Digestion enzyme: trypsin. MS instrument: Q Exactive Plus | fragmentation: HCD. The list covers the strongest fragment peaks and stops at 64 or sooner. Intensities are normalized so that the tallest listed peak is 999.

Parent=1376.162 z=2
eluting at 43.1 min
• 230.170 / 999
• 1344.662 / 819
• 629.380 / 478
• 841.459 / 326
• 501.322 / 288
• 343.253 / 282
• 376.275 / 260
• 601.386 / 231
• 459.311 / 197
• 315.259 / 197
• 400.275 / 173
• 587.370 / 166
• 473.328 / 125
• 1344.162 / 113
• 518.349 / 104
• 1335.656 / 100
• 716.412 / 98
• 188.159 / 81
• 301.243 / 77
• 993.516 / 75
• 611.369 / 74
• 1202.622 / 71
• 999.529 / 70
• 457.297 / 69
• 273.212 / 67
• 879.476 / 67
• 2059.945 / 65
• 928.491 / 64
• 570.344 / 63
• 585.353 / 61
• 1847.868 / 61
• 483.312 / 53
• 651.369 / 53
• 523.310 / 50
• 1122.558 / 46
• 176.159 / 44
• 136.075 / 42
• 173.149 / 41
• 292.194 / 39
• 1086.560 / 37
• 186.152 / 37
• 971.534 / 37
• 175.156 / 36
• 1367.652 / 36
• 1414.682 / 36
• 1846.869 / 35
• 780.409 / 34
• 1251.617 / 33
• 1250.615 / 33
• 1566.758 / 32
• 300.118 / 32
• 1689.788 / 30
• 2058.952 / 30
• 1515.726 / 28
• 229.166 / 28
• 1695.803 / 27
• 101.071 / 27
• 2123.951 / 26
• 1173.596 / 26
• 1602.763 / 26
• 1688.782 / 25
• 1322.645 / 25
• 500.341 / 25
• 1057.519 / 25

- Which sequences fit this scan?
  [+229.1629]-LGTQPDSASSTYQENYEQM[+15.9949]K[+229.1629]
Estimated confidence: very strong, 99%

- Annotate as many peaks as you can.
  y(1)	376.275
y(2)	523.310
y(3)	651.369
y(4)	780.409
y(6)	1057.519
b(1)	343.253
b(2)	400.275
b(3)	501.322
b(4)	629.380
b(6)	841.459
b(7)	928.491
b(8)	999.529
b(9)	1086.560
b(10)	1173.596
y(2)-CH4SO	459.311
y(3)-CH4SO	587.370
y(4)-CH4SO	716.412
y(5)-CH4SO	879.476
y(6)-CH4SO	993.516
y(7)-CH4SO	1122.558
y(8)-CH4SO	1250.615
y(12)-CH4SO	1688.782
y(14)-CH4SO	1846.869
y(16)-CH4SO	2058.952
b(3)-H2O	483.312
b(4)-H2O	611.369
a(1)	315.259
a(3)	473.328
a(4)	601.386
a(8)	971.534
precursor-CH4SO++	1344.162
precursor-NH3++	1367.652
PDS internal	300.118
imm(Q)	101.071
imm(Y)	136.075
cleaved tag	230.170
y(8)-CH4SO isotope	1251.617
y(12)-CH4SO isotope	1689.788
y(14)-CH4SO isotope	1847.868
y(16)-CH4SO isotope	2059.945

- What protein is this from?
  Methylcrotonoyl-CoA carboxylase beta chain, mitochondrial (Mccc2, Q3ULD5), residues 31 to 50.